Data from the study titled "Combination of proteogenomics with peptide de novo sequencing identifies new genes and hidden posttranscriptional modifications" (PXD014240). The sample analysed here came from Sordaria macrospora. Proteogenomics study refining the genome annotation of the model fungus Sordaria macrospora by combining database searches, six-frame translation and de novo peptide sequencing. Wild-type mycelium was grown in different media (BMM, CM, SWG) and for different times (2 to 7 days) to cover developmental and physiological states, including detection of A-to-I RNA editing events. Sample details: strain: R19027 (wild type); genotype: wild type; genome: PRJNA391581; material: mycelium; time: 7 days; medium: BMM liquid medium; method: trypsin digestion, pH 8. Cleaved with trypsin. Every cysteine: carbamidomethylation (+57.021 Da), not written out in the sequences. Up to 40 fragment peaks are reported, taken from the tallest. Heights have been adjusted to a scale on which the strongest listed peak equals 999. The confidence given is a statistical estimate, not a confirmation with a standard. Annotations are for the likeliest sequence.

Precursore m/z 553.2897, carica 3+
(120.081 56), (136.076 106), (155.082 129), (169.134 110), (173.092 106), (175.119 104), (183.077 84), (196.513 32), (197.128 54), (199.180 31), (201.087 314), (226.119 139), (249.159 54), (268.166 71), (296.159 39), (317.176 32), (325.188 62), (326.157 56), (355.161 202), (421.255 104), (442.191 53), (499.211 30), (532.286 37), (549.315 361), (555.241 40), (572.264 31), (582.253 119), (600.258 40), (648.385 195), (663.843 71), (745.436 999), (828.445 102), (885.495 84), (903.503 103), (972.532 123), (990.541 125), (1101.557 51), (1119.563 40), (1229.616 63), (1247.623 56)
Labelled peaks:
| m/z | ion |
|---|---|
| 175.119 | y1 |
| 421.255 | y3 |
| 549.315 | y4 |
| 648.385 | y5 |
| 745.436 | y6 |
| 903.503 | y8 |
| 990.541 | y9 |
| 201.087 | b2 |
| 532.286 | y4-NH3 |
| 885.495 | y8-H2O |
| 972.532 | y9-H2O |
| 1229.616 | y12-H2O |
| 663.843 | y13-H2O²⁺ |
| 183.077 | b2-H2O |
| 296.159 | b3-H2O |
| 173.092 | a2 |
| 155.082 | internal PG |
| 169.134 | internal PV-CO |
| 197.128 | internal PV |
| 226.119 | internal PGA |
| 268.166 | internal IPG |
| 325.188 | internal PVQ |
| 355.161 | internal PGAE |
| 442.191 | internal PGAES |
| 499.211 | internal PGAESG |
| 120.081 | imm. F |
Peptide: EAIPGAESGTPVQFVR, secure, 99%
Elemental formula: C73H116N20O24; Precursor mass error: +0.1 ppm; Taxon: Sordaria macrospora; Measured neutral mass: 1656.847 Da; Residues whose order the peaks leave open: E1-A2, I3-E7, G9-T10, F14-V15